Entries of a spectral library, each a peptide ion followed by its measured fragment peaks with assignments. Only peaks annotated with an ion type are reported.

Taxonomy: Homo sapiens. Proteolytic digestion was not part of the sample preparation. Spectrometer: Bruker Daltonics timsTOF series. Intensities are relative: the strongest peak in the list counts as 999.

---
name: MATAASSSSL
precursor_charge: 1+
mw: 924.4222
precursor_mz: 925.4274
mz_array: [428.190, 446.198, 515.223, 533.234, 620.267, 622.304, 689.291, 707.309, 723.343, 776.330, 907.415]
intensity_array: [498, 478, 196, 372, 184, 246, 426, 260, 407, 468, 999]
ann: ["b5-18", "b5", "b6-18", "b6", "b7", "y7", "b8-18", "b8", "y8", "b9-18", "parent-18"]
Estimated probability: 0.99